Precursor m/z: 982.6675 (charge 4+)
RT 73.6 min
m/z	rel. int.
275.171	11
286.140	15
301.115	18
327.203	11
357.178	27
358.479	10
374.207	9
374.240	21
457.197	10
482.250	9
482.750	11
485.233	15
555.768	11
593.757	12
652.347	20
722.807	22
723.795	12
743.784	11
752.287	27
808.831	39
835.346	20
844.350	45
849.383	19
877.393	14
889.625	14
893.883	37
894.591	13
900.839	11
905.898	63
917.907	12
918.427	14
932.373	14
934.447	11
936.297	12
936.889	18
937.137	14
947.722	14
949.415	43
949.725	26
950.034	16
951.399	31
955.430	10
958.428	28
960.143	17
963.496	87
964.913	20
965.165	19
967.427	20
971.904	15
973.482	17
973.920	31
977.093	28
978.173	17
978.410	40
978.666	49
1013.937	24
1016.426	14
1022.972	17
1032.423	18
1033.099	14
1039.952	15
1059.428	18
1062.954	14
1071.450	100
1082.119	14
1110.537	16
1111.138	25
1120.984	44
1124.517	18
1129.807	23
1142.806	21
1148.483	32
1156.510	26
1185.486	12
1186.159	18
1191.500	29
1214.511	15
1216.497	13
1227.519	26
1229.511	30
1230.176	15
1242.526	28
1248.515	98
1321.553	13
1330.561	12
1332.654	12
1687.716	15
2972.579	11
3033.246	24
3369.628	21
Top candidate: ALGDQGGSFSHEEEGDAVDESGGNDDELM[Oxidation]PDVVKT[Phospho]PK - firm
PTMs: oxidation on M29 and phosphorylation on T35; Formula: C158H244N43O70PS; Theoretical neutral mass: 3926.6313 Da; Explained intensity: 57%; Backbone bonds with an ion: 18 of 36; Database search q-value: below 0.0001; Precursor neutral mass: 3926.641 Da; Residues whose order the peaks leave open: G6-F9, S10-E12, G15-D16, G23-L28, P30-V32, V33-K37
Assigned peaks: 286.14 LGD internal, 301.12 GDQ internal, 327.20 y3-H3PO4, 357.18 b4, 482.25 y8²⁺, 482.75 y8²⁺ 13C, 485.23 b5, 555.77 y9²⁺, 593.76 b12²⁺, 652.35 y5, 722.81 b14²⁺, 808.83 b16²⁺, 835.35 b17-H2O²⁺, 844.35 b17²⁺, 877.39 y15²⁺, 893.88 b18²⁺, 905.90 y16²⁺, 949.42 y17²⁺, 951.40 b19²⁺, 963.50 y8, 964.91 y36⁴⁺, 965.17 y36⁴⁺ 13C, 978.17 p-H2O⁴⁺, 978.41 p-NH3⁴⁺, 978.67 p-NH3⁴⁺ 13C, 1013.94 y18²⁺, 1032.42 y28³⁺, 1059.43 b21²⁺, 1062.95 y19-NH3²⁺, 1071.45 y19²⁺, 1110.54 y9, 1120.98 y20²⁺, 1148.48 y32³⁺, 1156.51 y21²⁺, 1229.51 y34³⁺, 1242.53 y23²⁺, 1248.52 y35³⁺, 1687.72 b17

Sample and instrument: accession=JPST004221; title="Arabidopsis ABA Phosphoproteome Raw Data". Material from Arabidopsis thaliana was analysed. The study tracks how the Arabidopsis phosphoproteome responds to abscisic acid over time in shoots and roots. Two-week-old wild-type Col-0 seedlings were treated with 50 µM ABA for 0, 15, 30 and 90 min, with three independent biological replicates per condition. Sample details: strain: Col-0; genotype: wild type; material: root; treatment: abscisic acid (ABA); dose: 50 µM; time: 0 min; extract: phosphopeptide enrichment (HAMMOC). Digestion protease: trypsin. Fragmentation was carried out by HCD, with Q Exactive as the instrument.